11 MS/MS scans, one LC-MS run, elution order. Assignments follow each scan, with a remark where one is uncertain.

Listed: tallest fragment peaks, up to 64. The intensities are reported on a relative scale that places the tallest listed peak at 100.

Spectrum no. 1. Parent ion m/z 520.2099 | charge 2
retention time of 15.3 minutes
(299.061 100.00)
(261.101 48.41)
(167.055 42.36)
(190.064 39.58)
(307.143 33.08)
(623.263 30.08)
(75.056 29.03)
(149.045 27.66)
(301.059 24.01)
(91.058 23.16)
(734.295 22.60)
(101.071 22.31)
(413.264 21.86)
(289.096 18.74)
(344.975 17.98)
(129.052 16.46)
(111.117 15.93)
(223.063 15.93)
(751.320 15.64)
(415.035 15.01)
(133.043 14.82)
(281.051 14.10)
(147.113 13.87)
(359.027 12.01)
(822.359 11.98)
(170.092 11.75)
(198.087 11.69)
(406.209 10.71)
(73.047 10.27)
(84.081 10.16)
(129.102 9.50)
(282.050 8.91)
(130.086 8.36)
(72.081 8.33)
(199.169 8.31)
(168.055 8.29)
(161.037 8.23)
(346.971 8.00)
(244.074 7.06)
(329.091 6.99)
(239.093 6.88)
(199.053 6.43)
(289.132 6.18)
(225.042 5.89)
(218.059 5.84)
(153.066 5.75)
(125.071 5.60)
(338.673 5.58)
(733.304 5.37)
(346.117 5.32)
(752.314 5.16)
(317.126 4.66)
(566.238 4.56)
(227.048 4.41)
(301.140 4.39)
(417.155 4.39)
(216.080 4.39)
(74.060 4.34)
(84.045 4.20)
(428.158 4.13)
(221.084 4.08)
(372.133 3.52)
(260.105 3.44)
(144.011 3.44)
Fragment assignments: 147.11: y1 +K | 307.14: y2 +C[Carbamidomethyl] | 406.21: y3 +V | 566.24: y4 +C[Carbamidomethyl] | 623.26: y5 +G | 751.32: y6 +Q | 822.36: y7 +A | 218.06: b1 +[Carbamidomethyl]-C[Carbamidomethyl] | 289.10: b2 +A | 417.16: b3 +Q | 129.10: y1-H2O | 130.09: y1-NH3 | 289.13: y2-H2O | 734.30: y6-NH3 | 190.06: a1 | 261.10: a2 | 317.13: int. GC[Carbamidomethyl]V | 346.12: int. QGC[Carbamidomethyl] | 72.08: V immonium | 84.05: Q-NH3 immonium | 84.08: K-NH3 immonium | 101.07: Q immonium | 133.04: C(cam) immonium
Possible sequences:
1) [Carbamidomethyl]-C[Carbamidomethyl]AQGC[Carbamidomethyl]VC[Carbamidomethyl]K (90%)

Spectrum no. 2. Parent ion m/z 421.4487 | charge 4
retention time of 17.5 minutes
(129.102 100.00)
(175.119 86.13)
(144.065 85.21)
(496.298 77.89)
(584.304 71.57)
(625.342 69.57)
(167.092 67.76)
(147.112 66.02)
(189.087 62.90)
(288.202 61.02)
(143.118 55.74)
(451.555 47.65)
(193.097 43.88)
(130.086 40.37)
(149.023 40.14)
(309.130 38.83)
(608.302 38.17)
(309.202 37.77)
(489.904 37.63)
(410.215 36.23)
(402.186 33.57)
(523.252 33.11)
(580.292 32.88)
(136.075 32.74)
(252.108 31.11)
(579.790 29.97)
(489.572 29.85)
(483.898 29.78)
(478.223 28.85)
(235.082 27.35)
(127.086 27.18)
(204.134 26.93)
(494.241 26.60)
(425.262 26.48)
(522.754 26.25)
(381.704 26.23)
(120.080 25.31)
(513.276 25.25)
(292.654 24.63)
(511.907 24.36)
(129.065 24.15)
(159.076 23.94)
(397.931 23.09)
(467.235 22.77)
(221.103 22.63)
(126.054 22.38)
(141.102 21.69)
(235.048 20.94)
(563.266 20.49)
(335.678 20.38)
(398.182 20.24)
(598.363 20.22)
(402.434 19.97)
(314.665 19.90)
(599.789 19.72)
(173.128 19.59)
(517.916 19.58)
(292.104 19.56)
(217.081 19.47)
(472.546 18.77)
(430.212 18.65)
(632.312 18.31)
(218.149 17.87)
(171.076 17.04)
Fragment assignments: no ion series assigned
Possible sequences: no confident match

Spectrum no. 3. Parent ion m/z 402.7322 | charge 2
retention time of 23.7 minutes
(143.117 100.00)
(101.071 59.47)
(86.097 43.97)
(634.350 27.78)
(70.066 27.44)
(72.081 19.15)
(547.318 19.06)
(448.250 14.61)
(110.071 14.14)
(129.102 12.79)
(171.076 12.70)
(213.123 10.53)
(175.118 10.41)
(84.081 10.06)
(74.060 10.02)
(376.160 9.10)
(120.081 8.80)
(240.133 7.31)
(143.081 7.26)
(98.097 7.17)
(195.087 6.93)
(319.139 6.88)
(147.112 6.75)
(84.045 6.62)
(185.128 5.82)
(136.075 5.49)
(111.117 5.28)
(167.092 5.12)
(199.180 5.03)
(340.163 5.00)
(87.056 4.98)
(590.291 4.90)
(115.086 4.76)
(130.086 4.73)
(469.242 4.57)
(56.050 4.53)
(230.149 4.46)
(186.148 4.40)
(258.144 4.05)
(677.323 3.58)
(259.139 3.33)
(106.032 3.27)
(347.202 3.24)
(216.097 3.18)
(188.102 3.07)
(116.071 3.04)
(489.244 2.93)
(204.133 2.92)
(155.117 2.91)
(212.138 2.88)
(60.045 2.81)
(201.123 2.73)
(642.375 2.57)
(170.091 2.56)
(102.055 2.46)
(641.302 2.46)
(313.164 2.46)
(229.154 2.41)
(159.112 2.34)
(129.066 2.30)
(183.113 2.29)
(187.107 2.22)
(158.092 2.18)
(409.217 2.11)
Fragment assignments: 175.12: y1 +R | 347.20: y3 +AT | 448.25: y4 +T | 547.32: y5 +V | 634.35: y6 +S | 258.14: b2 +[Carbamidomethyl]-LS | 158.09: y1-NH3 | 259.14: y2-NH3 | 240.13: b2-H2O | 143.12: a1 | 230.15: a2 | 159.11: int. SV-CO | 183.11: int. VT-H2O | 187.11: int. SV | 201.12: int. VT | 60.05: S immonium | 72.08: V immonium | 74.06: T immonium | 86.10: L/I immonium
Possible sequences:
1) [Carbamidomethyl]-LSVTATR (85%)

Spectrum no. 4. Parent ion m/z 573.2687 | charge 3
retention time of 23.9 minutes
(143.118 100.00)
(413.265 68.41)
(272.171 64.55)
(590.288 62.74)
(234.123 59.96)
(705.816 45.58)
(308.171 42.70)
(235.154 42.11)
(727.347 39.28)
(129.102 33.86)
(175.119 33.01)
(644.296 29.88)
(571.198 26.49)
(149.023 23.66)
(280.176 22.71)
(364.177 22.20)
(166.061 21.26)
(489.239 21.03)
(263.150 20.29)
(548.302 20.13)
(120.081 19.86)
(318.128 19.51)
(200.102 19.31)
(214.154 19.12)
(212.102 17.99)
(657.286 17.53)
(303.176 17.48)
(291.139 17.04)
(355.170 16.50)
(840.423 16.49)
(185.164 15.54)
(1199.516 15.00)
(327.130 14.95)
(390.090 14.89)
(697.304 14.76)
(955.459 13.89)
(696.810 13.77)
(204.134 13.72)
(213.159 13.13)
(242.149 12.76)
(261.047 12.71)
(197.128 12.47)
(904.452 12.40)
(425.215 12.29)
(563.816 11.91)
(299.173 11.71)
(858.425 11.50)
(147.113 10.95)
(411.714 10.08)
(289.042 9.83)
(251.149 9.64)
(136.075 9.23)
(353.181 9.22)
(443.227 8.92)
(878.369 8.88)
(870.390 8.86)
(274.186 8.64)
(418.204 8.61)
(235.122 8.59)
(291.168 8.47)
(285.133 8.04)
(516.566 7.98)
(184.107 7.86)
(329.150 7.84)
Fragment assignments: 175.12: y1 +R | 418.20: y3 +NE | 489.24: y4 +A | 590.29: y5 +T | 727.35: y6 +H | 364.18: y6++ | 840.42: y7 +I | 955.46: y8 +D | 1199.52: y10 +DE | 657.29: y11++ +N | 705.82: y12++ +P | 516.57: y13+++ +H | 308.17: b2 +[Carbamidomethyl]-LH | 878.37: b7 | 355.17: y6-H2O++ | 411.71: y7-H2O++ | 696.81: y12-H2O++ | 697.30: y12-NH3++ | 143.12: a1 | 280.18: a2 | 327.13: int. PND | 571.20: int. PNDED
Possible sequences:
1) [Carbamidomethyl]-LHPNDEDIHTANER (50%)
2) LH[Carbamidomethyl]PNDEDIHTANER (25%)
Localization is not certain.

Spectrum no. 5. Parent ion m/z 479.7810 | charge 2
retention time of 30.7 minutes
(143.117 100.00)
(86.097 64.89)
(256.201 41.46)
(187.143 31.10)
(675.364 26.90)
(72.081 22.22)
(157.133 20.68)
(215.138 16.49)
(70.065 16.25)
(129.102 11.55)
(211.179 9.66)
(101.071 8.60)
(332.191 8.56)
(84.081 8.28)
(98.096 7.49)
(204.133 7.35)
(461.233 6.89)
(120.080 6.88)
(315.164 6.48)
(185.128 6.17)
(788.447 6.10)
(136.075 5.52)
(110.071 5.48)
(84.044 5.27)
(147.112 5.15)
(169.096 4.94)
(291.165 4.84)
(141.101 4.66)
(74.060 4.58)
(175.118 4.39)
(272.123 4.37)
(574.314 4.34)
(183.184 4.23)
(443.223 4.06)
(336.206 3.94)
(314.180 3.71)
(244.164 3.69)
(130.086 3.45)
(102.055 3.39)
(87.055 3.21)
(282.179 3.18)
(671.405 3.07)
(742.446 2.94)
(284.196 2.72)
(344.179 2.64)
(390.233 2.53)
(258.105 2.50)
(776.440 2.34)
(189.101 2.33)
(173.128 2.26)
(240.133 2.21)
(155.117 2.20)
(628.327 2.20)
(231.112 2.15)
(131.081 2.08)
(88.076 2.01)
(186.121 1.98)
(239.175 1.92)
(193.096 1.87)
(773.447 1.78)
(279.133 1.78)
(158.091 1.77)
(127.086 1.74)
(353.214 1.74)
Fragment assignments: 147.11: y1 +K | 204.13: y2 +G | 332.19: y3 +Q | 461.23: y4 +E | 574.31: y5 +L | 675.36: y6 +T | 788.45: y7 +I | 284.20: b2 +[Carbamidomethyl]-LI | 129.10: y1-H2O | 130.09: y1-NH3 | 186.12: y2-H2O | 314.18: y3-H2O | 315.16: y3-NH3 | 443.22: y4-H2O | 143.12: a1 | 256.20: a2 | 187.14: int. IT-CO | 215.14: int. IT | 258.11: int. EQ | 344.18: int. TLE | 74.06: T immonium | 84.04: E-H2O immonium | 84.08: K-NH3 immonium | 86.10: L/I immonium | 101.07: Q immonium | 102.06: E immonium
Possible sequences:
1) [Carbamidomethyl]-LITLEQGK (90%)

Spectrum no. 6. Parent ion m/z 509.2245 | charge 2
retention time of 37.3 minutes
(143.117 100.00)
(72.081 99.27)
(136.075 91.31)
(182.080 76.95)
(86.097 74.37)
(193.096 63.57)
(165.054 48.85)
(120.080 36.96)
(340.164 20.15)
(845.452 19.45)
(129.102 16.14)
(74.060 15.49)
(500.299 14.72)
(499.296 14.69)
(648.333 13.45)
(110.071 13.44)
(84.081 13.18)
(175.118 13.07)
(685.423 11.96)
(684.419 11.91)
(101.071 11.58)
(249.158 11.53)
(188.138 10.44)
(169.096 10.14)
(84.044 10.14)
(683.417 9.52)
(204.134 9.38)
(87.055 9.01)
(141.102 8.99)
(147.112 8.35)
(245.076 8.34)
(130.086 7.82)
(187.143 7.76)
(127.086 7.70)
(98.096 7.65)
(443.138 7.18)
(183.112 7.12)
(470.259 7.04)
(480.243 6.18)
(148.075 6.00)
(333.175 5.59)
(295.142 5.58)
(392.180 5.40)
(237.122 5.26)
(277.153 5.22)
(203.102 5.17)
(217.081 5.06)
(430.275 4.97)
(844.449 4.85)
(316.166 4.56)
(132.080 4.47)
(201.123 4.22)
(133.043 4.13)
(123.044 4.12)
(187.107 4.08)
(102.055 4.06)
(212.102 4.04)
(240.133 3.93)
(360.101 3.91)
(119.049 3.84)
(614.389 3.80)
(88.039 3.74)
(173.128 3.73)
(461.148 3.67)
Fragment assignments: no ion series assigned
Possible sequences: no reliable match

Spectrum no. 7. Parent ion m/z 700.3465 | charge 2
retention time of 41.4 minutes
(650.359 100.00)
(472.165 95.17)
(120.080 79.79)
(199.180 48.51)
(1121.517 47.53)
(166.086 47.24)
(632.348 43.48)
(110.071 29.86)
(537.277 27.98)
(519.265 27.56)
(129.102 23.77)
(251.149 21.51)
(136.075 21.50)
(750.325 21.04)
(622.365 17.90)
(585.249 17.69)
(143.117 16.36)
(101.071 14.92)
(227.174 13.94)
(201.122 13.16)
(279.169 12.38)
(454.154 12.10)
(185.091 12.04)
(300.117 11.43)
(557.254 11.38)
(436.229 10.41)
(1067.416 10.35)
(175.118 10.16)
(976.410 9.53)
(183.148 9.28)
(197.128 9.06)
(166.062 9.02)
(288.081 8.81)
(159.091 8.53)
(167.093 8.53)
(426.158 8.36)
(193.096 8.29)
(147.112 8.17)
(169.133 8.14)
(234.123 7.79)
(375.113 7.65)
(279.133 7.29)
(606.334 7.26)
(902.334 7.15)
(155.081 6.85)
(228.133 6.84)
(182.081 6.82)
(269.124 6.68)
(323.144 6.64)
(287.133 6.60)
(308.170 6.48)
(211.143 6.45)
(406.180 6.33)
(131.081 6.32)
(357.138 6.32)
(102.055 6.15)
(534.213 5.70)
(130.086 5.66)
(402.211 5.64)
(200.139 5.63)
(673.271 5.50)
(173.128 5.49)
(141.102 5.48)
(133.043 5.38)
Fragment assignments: 166.09: y1 +F | 279.17: y2 +I | 750.33: y7 | 251.15: b2 +IH | 308.17: b3 +G | 436.23: b4 +Q | 537.28: b5 +T | 650.36: b6 +I | 1121.52: b11 | 519.27: b5-H2O | 632.35: b6-H2O | 622.37: a6 | 183.15: int. IP-CO | 185.09: int. PS | 211.14: int. IP | 269.12: int. GQT-H2O | 287.13: int. GQT | 288.08: int. DGD | 300.12: int. PSD | 323.14: int. HGQ | 357.14: int. PSDG | 375.11: int. SDGD | 472.17: int. PSDGD | 585.25: int. PSDGDI | 101.07: Q immonium | 110.07: H immonium | 120.08: F immonium
Possible sequences:
1) IHGQTIPSDGDIF (99%)

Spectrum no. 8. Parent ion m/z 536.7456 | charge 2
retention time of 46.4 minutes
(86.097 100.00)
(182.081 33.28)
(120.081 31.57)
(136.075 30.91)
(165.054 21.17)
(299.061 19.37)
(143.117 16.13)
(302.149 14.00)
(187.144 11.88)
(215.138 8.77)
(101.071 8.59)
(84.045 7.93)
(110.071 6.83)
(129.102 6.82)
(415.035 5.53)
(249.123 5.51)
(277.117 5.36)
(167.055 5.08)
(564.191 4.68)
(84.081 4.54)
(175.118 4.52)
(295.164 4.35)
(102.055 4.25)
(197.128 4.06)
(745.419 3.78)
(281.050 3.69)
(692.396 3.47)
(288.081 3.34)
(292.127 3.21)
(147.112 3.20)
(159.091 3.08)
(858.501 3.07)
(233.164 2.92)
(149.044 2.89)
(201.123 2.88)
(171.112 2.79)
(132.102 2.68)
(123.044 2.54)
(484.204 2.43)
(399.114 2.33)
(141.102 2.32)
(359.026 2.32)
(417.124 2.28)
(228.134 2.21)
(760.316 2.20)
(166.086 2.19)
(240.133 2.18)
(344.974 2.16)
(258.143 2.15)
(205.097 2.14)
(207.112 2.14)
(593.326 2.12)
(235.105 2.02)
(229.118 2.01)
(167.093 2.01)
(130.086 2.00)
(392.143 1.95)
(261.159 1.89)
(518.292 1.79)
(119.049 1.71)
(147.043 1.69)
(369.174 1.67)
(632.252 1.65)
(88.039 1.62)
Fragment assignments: 182.08: y1 +Y | 295.16: y2 +L | 277.12: b2 +FE | 392.14: b3 +D | 564.19: b5 +GD | 760.32: b7-H2O | 249.12: a2 | 187.14: int. LT-CO | 197.13: int. LT-H2O | 201.12: int. DL-CO | 215.14: int. LT | 229.12: int. DL | 288.08: int. DGD | 417.12: int. EDGD | 84.05: E-H2O immonium | 86.10: L/I immonium | 88.04: D immonium | 102.06: E immonium | 120.08: F immonium | 136.08: Y immonium
Possible sequences:
1) FEDGDLTLY (65%)

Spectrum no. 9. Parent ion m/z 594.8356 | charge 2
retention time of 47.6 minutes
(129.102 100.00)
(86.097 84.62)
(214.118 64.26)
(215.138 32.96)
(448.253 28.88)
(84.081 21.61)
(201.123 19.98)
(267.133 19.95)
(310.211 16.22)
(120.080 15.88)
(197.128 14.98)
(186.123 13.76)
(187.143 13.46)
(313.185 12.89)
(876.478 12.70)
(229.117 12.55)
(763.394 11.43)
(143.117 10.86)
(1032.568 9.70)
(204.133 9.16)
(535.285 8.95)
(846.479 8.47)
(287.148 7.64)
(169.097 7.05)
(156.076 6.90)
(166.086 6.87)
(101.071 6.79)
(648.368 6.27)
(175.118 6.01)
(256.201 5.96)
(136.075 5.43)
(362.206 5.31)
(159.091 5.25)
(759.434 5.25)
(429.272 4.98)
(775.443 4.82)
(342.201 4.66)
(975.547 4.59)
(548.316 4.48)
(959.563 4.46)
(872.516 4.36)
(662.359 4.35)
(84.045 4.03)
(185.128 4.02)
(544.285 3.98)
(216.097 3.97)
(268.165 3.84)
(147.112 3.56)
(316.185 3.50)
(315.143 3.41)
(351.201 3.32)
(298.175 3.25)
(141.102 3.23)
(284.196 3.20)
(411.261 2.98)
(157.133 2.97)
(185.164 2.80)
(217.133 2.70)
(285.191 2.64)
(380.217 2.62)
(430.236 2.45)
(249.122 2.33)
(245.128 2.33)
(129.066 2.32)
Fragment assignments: 147.11: y1 +K | 204.13: y2 +G | 351.20: y3 +F | 448.25: y4 +P | 535.29: y5 +S | 648.37: y6 +L | 763.39: y7 +D | 876.48: y8 +I | 975.55: y9 +V | 1032.57: y10 +G | 214.12: b2 +[Carbamidomethyl]-VG | 313.19: b3 +V | 129.10: a1 | 186.12: a2 | 285.19: a3 | 201.12: int. LS | 217.13: int. PF-CO | 229.12: int. ID | 245.13: int. PF | 298.18: int. LSP | 342.20: int. IDL | 84.08: K-NH3 immonium | 86.10: L/I immonium | 120.08: F immonium
Possible sequences:
1) [Carbamidomethyl]-VGVIDLSPFGK (85%)

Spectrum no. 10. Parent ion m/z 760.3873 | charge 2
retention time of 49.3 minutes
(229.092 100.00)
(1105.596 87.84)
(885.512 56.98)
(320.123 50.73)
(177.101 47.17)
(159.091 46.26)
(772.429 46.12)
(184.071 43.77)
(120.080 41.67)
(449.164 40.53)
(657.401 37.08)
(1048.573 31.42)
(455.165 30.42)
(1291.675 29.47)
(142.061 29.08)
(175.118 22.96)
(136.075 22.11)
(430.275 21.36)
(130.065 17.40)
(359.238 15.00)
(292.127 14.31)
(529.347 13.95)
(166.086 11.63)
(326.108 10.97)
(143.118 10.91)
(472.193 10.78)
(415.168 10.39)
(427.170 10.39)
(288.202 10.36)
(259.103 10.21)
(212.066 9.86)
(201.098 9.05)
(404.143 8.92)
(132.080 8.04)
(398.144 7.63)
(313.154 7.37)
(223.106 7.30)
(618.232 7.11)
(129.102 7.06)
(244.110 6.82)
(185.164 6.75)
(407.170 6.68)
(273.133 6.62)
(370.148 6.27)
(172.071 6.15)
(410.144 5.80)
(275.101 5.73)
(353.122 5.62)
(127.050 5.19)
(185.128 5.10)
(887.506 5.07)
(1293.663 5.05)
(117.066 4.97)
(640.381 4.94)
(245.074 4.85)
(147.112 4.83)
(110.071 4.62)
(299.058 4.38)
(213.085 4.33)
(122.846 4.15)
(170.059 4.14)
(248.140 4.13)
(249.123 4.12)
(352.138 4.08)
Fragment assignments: 175.12: y1 +R | 288.20: y2 +L | 359.24: y3 +A | 430.28: y4 +A | 529.35: y5 +V | 657.40: y6 +Q | 772.43: y7 +D | 885.51: y8 +L | 1048.57: y9 +Y | 1105.60: y10 +G | 1291.68: y11 +W | 229.09: b2 +[Carbamidomethyl]-GN | 415.17: b3 +W | 472.19: b4 +G | 640.38: y6-NH3 | 212.07: b2-NH3 | 398.14: b3-NH3 | 455.17: b4-NH3 | 618.23: b5-NH3 | 201.10: a2 | 185.13: int. AL | 407.17: int. WGY | 136.08: Y immonium | 159.09: W immonium
Possible sequences:
1) [Carbamidomethyl]-GNWGYLDQVAALR (40%)

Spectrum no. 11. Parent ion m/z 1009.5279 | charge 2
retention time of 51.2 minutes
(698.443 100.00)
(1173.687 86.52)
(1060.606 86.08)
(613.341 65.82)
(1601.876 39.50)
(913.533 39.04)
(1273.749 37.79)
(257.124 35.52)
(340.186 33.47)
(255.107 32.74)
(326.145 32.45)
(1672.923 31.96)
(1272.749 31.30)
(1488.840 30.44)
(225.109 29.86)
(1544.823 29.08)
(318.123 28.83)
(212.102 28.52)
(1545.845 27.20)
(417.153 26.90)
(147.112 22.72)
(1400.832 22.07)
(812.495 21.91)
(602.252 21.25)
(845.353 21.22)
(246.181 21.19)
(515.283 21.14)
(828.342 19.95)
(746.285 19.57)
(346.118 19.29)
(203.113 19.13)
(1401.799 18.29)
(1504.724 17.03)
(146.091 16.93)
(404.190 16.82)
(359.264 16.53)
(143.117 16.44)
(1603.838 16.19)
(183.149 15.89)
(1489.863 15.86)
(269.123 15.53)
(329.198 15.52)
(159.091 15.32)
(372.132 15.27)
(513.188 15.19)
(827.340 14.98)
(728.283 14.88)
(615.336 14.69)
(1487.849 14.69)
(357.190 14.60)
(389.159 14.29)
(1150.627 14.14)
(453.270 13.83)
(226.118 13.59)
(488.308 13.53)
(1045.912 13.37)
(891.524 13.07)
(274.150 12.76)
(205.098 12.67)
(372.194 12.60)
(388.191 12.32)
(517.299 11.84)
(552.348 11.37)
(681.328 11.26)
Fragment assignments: 147.11: y1 +K | 246.18: y2 +V | 359.26: y3 +I | 488.31: y4 +E | 698.44: y6 +PL | 812.50: y7 +N | 913.53: y8 +T | 1060.61: y9 +F | 1173.69: y10 +I | 1272.75: y11 +V | 1400.83: y12 +Q | 1487.85: y13 +S | 1601.88: y15 +GG | 1672.92: y16 +A | 346.12: b4 | 417.15: b5 +A | 746.29: b9 | 845.35: b10 +V | 513.19: b7-H2O | 728.28: b9-H2O | 827.34: b10-H2O | 828.34: b10-NH3 | 318.12: a4 | 389.16: a5 | 212.10: int. NP | 340.19: int. PLE | 453.27: int. PLEI | 1273.75: y11 isotope
Possible sequences:
1) AGGC[Carbamidomethyl]AGGSQVIFTNPLEIVK (90%)

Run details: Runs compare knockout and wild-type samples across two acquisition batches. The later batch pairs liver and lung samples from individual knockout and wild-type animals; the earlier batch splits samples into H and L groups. Digestion: trypsin. Fragmentation by HCD.